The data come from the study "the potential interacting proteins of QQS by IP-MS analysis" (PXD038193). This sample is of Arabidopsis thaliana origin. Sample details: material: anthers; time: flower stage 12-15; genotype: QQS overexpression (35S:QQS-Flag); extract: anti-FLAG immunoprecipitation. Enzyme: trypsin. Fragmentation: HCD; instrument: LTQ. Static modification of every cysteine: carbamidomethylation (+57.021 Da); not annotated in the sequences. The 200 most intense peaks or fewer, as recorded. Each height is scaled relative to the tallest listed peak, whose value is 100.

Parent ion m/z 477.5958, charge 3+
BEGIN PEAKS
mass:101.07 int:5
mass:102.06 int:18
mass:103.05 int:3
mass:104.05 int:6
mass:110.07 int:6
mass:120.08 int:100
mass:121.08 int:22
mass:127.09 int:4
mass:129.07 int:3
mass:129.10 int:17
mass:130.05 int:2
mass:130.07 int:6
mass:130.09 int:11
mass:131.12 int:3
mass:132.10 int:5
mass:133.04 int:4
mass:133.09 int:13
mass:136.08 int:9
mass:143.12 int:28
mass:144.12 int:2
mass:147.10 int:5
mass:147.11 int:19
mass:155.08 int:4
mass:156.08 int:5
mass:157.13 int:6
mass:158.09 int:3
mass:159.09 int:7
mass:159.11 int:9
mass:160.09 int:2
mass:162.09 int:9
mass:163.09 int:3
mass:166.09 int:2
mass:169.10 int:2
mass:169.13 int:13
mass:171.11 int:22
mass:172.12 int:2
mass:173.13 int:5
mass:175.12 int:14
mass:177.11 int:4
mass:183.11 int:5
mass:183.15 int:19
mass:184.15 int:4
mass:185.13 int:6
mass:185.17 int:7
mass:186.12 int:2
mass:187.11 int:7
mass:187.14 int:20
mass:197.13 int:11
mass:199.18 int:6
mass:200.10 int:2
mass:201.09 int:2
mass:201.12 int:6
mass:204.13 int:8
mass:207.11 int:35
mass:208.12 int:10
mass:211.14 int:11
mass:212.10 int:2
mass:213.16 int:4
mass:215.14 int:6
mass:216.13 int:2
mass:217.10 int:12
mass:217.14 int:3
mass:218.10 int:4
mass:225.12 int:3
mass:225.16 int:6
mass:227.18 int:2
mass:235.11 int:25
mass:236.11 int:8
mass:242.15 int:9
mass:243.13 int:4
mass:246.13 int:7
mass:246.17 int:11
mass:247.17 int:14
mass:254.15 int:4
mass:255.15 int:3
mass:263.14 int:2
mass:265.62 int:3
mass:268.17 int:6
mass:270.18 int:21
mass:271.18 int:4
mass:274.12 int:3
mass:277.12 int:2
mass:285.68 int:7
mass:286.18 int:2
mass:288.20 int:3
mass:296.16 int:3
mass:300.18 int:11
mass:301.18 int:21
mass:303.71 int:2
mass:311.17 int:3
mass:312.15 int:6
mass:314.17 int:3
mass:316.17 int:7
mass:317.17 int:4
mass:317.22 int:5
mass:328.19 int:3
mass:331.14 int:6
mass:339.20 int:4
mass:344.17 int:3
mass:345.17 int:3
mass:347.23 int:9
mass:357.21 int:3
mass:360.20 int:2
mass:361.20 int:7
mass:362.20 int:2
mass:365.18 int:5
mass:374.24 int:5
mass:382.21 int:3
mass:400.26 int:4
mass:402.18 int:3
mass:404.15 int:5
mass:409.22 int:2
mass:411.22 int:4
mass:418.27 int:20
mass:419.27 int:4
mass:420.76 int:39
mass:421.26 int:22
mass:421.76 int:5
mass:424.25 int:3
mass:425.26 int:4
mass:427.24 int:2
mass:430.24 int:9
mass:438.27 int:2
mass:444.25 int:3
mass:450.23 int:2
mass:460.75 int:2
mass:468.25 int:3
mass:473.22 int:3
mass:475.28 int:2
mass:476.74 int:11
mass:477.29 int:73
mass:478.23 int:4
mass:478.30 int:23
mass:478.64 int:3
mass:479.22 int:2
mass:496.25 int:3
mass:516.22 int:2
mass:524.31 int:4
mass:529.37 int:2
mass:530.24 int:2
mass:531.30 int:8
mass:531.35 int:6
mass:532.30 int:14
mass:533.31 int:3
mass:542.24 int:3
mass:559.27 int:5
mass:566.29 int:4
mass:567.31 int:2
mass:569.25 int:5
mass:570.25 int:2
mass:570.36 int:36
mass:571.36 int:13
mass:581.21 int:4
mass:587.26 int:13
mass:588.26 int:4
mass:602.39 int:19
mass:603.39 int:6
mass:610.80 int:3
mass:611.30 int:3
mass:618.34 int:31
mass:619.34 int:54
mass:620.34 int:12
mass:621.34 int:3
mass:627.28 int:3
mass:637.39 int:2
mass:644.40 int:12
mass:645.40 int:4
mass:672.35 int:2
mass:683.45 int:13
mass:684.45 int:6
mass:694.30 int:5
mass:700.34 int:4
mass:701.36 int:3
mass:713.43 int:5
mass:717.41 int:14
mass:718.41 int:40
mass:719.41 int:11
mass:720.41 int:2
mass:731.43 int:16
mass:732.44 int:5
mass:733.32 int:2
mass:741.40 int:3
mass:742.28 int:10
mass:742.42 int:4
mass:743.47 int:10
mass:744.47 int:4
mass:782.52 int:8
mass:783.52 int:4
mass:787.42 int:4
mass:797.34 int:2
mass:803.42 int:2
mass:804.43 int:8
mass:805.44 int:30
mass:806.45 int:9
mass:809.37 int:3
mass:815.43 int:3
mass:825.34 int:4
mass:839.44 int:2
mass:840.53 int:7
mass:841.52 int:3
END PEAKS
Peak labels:
y1 147.11
y3 347.23
y4 418.27
y5 531.35
y6 602.39
y7 731.43
b2 274.12
b3 331.14
b4 402.18
b5 473.22
b6 530.24
b7 587.26
b8 700.34
y1-H2O 129.10
y1-NH3 130.09
y4-H2O 400.26
y4-NH3²⁺ 201.12
y7-H2O 713.43
y7-H2O²⁺ 357.21
b7-H2O 569.25
a1 133.04
a2 246.13
a7 559.27
a8 672.35
imm. E 102.06
y4 isotope 419.27
b7-H2O isotope 570.25
b7 isotope 588.26
y6 isotope 603.39
y7 isotope 732.44
ID: CLGAAGGLEAIATVK
Probability correct: 90%
Close rivals: none close
Modifications: only the fixed ones; Elemental formula: C61H107N17O20S; Calculated monoisotopic mass: 1429.7599 Da; Precursor mass error: +4.0 ppm; Intensity explained: 14%; Cleavages seen: 12 of 14; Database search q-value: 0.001; Observed mass: 1429.766 Da; Specificity: one end was not made by the enzyme